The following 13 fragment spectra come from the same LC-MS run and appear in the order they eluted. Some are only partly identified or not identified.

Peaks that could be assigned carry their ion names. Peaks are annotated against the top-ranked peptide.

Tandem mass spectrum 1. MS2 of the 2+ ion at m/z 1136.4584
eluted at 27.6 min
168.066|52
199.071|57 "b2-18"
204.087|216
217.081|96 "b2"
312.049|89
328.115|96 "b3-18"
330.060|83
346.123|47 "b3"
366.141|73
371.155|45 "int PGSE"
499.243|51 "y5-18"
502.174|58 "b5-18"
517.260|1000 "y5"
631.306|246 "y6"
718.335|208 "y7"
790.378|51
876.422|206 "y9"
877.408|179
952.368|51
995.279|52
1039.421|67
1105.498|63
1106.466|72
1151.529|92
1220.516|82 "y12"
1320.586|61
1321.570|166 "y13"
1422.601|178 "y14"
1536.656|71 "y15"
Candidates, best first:
1) DTESSSENTTDNN[Deamidated]SASNPGSEK (65%)
2) DTESSSENTTDN[Deamidated]NSASNPGSEK (20%)
3) anything else (15%)
The site of the modification is ambiguous.

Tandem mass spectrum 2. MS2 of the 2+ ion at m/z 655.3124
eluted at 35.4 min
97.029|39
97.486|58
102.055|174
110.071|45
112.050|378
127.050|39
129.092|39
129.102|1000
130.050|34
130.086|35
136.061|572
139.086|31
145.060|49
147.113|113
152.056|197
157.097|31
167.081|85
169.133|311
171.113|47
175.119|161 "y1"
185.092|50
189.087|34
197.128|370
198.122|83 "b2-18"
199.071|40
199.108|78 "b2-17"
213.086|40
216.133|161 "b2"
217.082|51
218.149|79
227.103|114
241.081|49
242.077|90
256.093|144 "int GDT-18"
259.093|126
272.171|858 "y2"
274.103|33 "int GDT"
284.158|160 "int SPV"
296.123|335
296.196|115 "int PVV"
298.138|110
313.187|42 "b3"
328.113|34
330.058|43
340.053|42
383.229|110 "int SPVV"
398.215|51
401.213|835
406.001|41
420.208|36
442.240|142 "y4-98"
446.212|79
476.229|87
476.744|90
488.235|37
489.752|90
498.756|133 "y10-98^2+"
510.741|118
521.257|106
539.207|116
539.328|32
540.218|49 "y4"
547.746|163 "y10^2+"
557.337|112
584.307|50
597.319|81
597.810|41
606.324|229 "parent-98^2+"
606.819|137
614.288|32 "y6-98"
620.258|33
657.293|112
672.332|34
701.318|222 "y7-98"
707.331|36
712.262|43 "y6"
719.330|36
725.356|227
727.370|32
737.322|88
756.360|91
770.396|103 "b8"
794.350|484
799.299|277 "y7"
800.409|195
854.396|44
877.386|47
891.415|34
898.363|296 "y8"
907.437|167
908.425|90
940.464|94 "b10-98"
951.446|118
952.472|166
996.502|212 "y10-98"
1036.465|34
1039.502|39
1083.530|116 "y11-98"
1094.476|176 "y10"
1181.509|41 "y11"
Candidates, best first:
1) KSPVVSGDTS[Phospho]PR (95%)

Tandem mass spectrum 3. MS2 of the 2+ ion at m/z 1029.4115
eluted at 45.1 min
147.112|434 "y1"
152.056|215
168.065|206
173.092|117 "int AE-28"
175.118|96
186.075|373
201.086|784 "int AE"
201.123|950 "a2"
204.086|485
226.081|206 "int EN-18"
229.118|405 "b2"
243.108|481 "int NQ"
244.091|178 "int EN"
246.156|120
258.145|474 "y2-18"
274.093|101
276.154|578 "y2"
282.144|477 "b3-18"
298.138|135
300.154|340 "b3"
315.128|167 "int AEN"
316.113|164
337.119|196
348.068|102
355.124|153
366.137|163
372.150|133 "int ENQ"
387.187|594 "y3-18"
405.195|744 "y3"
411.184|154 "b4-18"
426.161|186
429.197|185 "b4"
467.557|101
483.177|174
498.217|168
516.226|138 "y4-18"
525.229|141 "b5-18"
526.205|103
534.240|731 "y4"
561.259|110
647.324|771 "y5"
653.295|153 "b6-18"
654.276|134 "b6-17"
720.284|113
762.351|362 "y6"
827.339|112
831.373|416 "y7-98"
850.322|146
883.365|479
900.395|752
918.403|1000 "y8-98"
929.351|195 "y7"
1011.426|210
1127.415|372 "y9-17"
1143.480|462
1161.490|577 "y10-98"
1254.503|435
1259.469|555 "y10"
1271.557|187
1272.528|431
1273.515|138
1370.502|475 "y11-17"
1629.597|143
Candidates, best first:
1) EVAENQQN[Deamidated]QSS[Phospho]DLEEEK (80%)
2) EVAENQQNQ[Deamidated]SS[Phospho]DLEEEK (10%)

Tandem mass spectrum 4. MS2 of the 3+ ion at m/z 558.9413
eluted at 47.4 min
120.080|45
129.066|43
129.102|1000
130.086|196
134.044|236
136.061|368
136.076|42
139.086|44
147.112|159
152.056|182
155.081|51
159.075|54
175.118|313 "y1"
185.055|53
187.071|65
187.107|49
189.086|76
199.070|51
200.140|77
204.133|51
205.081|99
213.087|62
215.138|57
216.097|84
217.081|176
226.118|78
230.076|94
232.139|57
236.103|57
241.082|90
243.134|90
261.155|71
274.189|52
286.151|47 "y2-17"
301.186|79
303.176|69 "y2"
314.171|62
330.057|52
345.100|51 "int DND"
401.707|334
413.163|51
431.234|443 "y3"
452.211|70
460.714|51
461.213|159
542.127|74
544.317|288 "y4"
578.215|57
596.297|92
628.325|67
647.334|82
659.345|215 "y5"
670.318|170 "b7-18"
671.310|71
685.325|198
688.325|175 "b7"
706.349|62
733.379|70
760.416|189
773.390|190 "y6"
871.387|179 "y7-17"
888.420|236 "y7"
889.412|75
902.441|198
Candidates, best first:
1) KVNN[Deamidated]GSSVDNDIQQR (75%)
2) KVN[Deamidated]NGSSVDNDIQQR (15%)

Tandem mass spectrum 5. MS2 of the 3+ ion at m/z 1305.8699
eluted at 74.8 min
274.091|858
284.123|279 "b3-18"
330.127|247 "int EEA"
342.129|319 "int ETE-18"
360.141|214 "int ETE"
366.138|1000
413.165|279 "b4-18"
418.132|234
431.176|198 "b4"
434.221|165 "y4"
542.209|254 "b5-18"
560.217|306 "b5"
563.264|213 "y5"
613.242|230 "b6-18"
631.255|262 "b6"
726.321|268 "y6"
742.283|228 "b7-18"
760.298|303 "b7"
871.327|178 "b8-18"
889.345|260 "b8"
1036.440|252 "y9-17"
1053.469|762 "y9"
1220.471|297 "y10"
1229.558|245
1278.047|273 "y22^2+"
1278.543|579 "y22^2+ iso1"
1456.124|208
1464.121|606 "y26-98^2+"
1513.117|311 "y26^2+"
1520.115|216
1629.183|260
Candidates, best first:
1) AETEEAEEPEEDGEEHIC[Carbamidomethyl]VSASKHS[Phospho]PTEYEESAK isolated at M+2 (70%)
2) AETEEAEEPEEDGEEHIC[Carbamidomethyl]VSAS[Phospho]KHSPTEYEESAK isolated at M+2 (10%)
3) AETEEAEEPEEDGEEHIC[Carbamidomethyl]VS[Phospho]ASKHSPTEYEESAK isolated at M+2 (10%)
The site of the modification is ambiguous.

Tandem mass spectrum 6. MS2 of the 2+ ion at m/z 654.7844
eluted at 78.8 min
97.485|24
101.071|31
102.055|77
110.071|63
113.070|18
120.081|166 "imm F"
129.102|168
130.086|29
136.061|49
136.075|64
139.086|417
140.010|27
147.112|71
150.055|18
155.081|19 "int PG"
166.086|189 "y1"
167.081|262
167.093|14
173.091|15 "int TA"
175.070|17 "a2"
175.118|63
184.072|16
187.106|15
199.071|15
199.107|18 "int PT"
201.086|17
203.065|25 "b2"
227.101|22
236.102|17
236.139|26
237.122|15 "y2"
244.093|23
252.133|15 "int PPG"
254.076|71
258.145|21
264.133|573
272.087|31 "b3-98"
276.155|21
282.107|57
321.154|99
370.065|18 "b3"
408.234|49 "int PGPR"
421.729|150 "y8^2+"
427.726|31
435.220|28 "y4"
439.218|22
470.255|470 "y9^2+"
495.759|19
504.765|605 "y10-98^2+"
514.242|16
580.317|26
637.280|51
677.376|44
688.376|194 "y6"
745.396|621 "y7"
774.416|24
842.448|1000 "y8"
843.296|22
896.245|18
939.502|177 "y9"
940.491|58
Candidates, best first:
1) DSS[Phospho]PPGPRPTAF (99%)

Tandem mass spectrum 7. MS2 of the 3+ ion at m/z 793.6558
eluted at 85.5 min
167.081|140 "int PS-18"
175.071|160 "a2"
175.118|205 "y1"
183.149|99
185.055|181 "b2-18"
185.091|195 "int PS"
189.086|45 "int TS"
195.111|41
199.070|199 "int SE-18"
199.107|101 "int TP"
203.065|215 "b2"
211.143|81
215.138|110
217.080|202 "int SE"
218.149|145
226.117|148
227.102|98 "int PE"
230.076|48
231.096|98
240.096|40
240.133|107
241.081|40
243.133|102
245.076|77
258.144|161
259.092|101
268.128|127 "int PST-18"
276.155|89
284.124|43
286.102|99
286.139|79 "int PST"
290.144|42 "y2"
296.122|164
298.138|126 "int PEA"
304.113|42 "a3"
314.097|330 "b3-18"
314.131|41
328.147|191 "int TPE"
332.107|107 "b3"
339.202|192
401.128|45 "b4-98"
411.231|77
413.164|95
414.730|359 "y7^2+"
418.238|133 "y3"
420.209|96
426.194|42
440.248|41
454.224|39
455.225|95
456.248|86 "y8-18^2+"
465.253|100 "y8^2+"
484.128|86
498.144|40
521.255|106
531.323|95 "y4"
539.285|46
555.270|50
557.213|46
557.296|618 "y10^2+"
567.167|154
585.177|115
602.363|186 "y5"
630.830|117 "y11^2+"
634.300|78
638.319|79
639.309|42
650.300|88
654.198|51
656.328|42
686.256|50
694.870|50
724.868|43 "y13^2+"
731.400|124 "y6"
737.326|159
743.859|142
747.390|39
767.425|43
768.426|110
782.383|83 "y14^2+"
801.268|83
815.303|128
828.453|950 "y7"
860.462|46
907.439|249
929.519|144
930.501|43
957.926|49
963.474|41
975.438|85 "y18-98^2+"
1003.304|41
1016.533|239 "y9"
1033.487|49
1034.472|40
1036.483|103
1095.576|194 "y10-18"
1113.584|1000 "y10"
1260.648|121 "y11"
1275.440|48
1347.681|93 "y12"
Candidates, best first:
1) DSES[Phospho]SN[Deamidated]DDTSFPSTPEAIKDR (60%)
2) DSESS[Phospho]NDDTSFPSTPEAIKDR isolated at M+1 (15%)
3) DSES[Phospho]SNDDTSFPSTPEAIKDR isolated at M+1 (15%)

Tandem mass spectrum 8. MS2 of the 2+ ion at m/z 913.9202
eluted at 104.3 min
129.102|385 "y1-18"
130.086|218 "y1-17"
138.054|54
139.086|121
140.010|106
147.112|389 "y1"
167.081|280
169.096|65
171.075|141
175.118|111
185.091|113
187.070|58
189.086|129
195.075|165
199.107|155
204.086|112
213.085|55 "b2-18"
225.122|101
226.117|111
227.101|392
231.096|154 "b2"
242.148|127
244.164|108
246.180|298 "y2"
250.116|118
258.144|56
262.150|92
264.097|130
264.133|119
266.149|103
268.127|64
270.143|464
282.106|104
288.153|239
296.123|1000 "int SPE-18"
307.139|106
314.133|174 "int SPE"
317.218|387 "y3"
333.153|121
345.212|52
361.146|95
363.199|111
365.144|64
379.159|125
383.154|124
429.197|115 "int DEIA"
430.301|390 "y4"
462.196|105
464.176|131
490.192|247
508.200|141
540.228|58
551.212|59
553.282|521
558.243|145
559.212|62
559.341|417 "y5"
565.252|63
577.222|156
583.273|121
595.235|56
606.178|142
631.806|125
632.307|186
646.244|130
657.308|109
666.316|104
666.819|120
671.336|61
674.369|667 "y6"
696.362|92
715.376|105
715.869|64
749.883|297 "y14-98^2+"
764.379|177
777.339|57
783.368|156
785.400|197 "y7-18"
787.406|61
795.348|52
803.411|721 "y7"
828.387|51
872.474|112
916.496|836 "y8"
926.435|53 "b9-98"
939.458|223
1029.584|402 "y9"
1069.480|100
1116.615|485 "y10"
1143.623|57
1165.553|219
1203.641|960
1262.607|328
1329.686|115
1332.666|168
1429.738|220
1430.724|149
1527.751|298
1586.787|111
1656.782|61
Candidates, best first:
1) ETSPES[Phospho]SLIQ[Deamidated]DEIAVK (90%)

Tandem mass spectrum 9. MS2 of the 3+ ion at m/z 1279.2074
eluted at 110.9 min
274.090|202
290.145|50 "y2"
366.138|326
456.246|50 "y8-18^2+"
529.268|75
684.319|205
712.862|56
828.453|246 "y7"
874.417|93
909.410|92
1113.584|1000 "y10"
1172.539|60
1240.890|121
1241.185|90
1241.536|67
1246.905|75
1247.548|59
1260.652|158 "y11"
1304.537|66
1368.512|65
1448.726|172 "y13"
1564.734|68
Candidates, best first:
1) GFADS[Phospho]LEQTNHEKDSESSNDDTSFPSTPEAIKDR isolated at M+1 (10%)
2) GFADSLEQTNHEKDS[Phospho]ESSNDDTSFPSTPEAIKDR isolated at M+1 (10%)
3) GFADSLEQTNHEKDSES[Phospho]SNDDTSFPSTPEAIKDR isolated at M+1 (10%)
4) GFADSLEQTNHEKDSESS[Phospho]NDDTSFPSTPEAIKDR isolated at M+1 (10%)
5) anything else (60%)
The site of the modification is ambiguous.

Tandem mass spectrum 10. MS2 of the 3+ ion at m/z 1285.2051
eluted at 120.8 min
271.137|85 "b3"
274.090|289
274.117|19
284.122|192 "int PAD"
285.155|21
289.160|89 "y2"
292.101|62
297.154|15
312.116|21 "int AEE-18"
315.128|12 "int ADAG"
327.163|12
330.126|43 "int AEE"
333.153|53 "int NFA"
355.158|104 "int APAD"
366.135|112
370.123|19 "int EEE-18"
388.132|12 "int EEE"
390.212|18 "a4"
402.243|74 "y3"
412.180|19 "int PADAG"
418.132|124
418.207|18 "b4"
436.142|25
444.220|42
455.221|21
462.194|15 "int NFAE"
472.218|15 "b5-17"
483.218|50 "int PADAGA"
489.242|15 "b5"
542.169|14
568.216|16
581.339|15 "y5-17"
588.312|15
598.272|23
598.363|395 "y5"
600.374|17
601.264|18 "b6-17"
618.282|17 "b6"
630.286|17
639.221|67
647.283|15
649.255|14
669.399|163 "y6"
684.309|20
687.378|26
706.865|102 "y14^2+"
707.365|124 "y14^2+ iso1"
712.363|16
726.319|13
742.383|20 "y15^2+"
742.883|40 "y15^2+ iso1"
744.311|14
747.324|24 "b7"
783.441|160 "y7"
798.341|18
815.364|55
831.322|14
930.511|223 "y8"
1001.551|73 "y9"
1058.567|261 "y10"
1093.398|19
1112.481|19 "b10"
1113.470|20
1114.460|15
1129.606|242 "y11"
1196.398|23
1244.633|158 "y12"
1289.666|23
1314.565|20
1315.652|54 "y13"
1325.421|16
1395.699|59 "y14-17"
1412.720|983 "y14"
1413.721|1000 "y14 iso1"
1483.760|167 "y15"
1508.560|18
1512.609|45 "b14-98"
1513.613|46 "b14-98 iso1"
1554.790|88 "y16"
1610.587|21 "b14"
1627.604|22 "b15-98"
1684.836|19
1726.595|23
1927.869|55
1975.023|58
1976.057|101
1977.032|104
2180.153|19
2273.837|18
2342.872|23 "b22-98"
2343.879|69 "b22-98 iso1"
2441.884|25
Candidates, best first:
1) GVNFAEEPMHS[Phospho]DSEDGEEEEAAPADAGAFNAPVINR isolated at M+1 (55%)
2) GVNFAEEPMHSDS[Phospho]EDGEEEEAAPADAGAFNAPVINR isolated at M+1 (40%)
The site of the modification is ambiguous.

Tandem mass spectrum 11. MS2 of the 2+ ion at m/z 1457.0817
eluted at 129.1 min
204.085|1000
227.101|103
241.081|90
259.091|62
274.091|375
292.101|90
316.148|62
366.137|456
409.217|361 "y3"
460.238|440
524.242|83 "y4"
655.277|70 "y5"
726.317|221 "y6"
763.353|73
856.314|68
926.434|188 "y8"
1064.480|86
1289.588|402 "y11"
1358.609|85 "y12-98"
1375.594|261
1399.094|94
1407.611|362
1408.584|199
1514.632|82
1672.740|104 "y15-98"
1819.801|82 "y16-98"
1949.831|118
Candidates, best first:
1) SEQSSM[Oxidation]SIEFGQES[Phospho]PEHSLAMDFSR isolated at M+1 (85%)
2) anything else (15%)

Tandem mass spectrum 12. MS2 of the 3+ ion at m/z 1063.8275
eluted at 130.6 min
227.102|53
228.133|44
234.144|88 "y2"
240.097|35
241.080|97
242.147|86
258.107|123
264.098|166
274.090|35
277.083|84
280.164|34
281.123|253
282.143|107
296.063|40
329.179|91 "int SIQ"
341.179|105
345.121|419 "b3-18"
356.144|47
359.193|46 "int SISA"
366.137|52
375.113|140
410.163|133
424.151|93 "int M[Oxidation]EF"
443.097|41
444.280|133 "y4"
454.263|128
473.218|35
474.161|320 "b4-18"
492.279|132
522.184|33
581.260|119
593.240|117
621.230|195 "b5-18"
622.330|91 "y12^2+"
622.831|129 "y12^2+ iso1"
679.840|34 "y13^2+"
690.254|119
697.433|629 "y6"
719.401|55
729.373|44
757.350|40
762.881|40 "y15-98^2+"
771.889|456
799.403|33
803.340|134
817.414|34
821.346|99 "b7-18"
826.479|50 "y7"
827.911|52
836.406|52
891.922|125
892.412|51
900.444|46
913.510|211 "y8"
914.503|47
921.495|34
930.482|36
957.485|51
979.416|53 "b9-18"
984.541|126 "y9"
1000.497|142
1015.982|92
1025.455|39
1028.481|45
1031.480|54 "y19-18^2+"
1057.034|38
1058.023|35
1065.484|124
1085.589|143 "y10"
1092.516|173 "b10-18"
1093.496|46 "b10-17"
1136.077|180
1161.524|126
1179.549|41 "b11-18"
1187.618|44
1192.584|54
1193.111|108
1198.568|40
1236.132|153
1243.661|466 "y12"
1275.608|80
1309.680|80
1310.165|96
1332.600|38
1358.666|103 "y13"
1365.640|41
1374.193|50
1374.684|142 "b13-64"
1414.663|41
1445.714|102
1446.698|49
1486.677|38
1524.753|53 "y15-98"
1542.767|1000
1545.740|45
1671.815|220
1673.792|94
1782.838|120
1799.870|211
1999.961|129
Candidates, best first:
1) SQM[Oxidation]EFSISALSIQEPS[Phospho]N[Deamidated]GTTASEPRPLSK (70%)
2) S[Phospho]QM[Oxidation]EFSISALSIQEPSNGTTASEPRPLSK isolated at M+1 (20%)

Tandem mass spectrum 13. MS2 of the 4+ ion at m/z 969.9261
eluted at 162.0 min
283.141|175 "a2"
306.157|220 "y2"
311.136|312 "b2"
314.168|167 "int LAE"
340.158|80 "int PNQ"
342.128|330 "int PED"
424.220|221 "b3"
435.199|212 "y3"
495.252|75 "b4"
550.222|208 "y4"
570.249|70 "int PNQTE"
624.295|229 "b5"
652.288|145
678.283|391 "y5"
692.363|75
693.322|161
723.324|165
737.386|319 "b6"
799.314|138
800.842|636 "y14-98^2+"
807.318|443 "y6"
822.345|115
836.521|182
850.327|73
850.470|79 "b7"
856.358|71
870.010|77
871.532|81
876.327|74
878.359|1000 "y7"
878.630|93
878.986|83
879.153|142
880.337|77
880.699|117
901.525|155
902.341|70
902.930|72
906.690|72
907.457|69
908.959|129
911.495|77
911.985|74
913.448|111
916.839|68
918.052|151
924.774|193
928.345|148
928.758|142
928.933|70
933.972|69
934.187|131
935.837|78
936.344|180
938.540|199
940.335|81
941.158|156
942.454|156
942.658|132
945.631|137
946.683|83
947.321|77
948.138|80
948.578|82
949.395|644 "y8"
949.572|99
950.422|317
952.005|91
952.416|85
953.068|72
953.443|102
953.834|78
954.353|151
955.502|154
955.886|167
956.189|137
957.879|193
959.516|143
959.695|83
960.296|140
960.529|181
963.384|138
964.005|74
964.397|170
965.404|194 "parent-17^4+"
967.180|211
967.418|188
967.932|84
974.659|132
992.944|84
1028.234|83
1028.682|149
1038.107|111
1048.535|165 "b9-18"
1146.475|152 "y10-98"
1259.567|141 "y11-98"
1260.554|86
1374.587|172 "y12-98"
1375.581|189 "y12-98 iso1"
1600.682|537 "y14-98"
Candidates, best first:
1) YFLAELLSEPNQTENDALEPEDLS[Phospho]QAAEQDEMR isolated at M+1 (55%)
2) YFLAELLSEPNQTEN[Deamidated]DALEPEDLS[Phospho]QAAEQDEMR (20%)
3) YFLAELLSEPN[Deamidated]QTENDALEPEDLS[Phospho]QAAEQDEMR (20%)
A deamidated peptide is hard to tell from a heavier isotope of the unmodified one.

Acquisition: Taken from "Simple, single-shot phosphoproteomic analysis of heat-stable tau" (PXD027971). The study's record names Macaca mulatta and Rattus norvegicus. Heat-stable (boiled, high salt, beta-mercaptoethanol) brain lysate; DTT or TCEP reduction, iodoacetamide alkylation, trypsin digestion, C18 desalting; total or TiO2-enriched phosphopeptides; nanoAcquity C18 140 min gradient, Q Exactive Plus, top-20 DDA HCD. Sample conditions: material: dorsolateral prefrontal cortex; time: 19.5 years of age; age group: aged, low tau phosphorylation; extract: heat-stable fraction, TiO2 phosphopeptide enrichment. The enzyme used for digestion was trypsin.